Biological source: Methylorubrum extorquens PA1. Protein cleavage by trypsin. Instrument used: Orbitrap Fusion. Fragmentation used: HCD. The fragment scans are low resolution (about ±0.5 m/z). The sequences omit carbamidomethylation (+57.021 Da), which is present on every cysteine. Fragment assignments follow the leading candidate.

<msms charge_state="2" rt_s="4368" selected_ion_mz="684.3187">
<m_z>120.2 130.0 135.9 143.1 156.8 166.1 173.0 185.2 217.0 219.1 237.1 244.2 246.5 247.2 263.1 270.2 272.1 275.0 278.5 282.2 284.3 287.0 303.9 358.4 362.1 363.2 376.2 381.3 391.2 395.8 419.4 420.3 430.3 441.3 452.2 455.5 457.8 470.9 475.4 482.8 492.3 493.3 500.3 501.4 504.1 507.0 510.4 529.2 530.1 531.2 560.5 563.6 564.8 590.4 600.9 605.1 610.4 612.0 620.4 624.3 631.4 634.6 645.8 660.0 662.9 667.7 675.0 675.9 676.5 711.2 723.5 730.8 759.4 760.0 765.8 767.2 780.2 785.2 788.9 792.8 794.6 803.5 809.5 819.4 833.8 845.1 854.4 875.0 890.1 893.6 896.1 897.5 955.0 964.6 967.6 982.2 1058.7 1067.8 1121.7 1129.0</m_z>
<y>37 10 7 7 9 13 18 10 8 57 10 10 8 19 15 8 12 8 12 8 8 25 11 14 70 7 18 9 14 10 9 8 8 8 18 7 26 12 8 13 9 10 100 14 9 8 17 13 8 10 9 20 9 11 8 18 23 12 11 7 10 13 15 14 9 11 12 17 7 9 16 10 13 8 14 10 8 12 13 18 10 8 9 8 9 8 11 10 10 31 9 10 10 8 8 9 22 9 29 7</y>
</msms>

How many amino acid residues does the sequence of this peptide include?
Residues: 11.

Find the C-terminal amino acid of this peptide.
R (arginine).

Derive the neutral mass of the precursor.
By the relation M = (m/z − 1.00728) × 2, M is 1366.623 Da.

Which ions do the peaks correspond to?
272.1: y2; 500.3: y4; 893.6: y7; 1121.7: y9; 247.2: b2; 362.1: b3; 475.4: b4; 620.4: b5-H2O; 219.1: a2; 120.2: imm(F); 135.9: imm(Y); 363.2: b3 13C; 501.4: y4 13C

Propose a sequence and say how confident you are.
VFDLYDDPMPR
Match probability: 99%
Not ruled out: none

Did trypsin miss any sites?
No missed sites.

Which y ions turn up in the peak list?
y2, y4, y7 and y9.